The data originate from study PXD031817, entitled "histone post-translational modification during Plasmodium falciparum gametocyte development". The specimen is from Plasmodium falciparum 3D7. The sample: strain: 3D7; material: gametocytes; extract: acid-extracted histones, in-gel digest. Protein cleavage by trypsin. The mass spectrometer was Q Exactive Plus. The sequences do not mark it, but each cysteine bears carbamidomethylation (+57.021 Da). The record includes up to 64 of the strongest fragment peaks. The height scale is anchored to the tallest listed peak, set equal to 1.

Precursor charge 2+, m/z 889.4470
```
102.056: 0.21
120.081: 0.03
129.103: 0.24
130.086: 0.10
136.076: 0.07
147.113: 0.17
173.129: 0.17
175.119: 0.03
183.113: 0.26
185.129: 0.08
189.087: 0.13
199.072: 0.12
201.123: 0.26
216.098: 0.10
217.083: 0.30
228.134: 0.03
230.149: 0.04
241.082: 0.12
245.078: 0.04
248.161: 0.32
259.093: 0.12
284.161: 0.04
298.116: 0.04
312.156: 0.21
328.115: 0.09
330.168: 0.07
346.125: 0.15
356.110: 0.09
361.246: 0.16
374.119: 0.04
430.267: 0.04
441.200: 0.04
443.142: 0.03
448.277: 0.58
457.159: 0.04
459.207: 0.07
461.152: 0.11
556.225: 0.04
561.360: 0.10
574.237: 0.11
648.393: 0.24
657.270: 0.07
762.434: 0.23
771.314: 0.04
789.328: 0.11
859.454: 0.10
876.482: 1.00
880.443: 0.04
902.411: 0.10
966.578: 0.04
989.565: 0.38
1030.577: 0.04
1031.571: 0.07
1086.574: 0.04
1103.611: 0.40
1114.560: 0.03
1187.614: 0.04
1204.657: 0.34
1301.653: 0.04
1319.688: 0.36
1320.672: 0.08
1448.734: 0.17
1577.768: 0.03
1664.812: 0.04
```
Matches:
* LSEEDTNINNSISLTK	99%
Elemental formula: C73H124N20O31
Calculated mass: 1776.8741 Da
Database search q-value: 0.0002
Source protein: Uncharacterized protein (PF3D7_0515600, Q8I3V2)
Taxon: Plasmodium falciparum
Order not shown by the fragments: none
Peak identities:
102.056  immonium E
129.103  y1-H2O
130.086  y1-NH3
147.113  y1
173.129  a2
183.113  b2-H2O
189.087  SE-CO internal
199.072  SE-H2O internal
201.123  b2
216.098  TN internal
217.083  SE internal
228.134  NI internal
230.149  y2-H2O
241.082  EE-H2O internal
245.078  ED internal
248.161  y2
259.093  EE internal
312.156  b3-H2O
328.115  SEE-H2O internal
330.168  b3
346.125  SEE internal
356.110  EED-H2O internal
361.246  y3
374.119  EED internal
430.267  y4-H2O
441.200  b4-H2O
448.277  y4
459.207  b4
461.152  SEED internal
556.225  b5-H2O
561.360  y5
574.237  b5
648.393  y6
657.270  b6-H2O
762.434  y7
771.314  b7-H2O
789.328  b7
859.454  y8-NH3
876.482  y8
880.443  prec-H2O^2
902.411  b8
989.565  y9
1086.574  y10-NH3
1103.611  y10
1204.657  y11
1319.688  y12
1448.734  y13
1577.768  y14
1664.812  y15